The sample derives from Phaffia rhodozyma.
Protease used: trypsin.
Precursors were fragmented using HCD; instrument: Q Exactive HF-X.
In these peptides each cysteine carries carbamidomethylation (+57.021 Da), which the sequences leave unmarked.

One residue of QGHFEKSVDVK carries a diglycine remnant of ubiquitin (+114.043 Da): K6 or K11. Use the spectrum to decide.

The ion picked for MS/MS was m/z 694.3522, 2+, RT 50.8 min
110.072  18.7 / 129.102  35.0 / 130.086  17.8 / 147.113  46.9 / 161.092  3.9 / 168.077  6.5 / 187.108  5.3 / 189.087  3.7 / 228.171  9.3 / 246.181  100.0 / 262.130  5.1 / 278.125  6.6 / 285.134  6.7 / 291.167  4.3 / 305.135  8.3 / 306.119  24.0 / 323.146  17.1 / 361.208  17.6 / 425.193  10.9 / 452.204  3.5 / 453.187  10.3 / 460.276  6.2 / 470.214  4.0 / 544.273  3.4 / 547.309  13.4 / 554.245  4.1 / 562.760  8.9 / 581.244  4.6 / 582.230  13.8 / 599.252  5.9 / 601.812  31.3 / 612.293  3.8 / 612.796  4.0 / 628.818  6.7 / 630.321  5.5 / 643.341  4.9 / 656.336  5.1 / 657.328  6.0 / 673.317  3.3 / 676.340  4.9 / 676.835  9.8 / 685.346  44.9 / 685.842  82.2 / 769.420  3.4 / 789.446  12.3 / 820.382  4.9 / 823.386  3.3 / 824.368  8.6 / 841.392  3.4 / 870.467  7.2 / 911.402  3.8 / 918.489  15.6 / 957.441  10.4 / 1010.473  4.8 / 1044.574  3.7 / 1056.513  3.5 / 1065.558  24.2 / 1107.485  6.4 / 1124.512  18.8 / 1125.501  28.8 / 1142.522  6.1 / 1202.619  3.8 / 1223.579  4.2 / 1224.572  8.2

With the modification at K6, the peptide reads QGHFEK[+114.0429]SVDVK. It is K6, and not K11, that fits y1 at 147.113, y2 at 246.181 and y3 at 361.208.

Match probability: 99%
Fragment matches: 147.113 [y1] | 246.181 [y2] | 361.208 [y3] | 460.276 [y4] | 547.309 [y5] | 789.446 [y6] | 918.489 [y7] | 1065.558 [y8] | 1202.619 [y9] | 601.812 [y9²⁺] | 630.321 [y10²⁺] | 323.146 [b3] | 470.214 [b4] | 599.252 [b5] | 841.392 [b6] | 1142.522 [b9] | 129.102 [y1-H2O] | 130.086 [y1-NH3] | 228.171 [y2-H2O] | 168.077 [b2-H2O] | 305.135 [b3-H2O] | 306.119 [b3-NH3] | 452.204 [b4-H2O] | 453.187 [b4-NH3] | 581.244 [b5-H2O] | 582.230 [b5-NH3] | 823.386 [b6-H2O] | 824.368 [b6-NH3] | 911.402 [b7-NH3] | 1010.473 [b8-NH3] | 1124.512 [b9-H2O] | 1125.501 [b9-NH3] | 562.760 [b9-H2O²⁺] | 1223.579 [b10-H2O] | 1224.572 [b10-NH3] | 612.293 [b10-H2O²⁺] | 685.346 [p-H2O²⁺] | 685.842 [p-NH3²⁺] | 187.108 [int. SV] | 285.134 [int. HF] | 544.273 [int. K[+114.0429]SVD] | 110.072 [immonium H] | 612.796 [b10-H2O²⁺ M+1]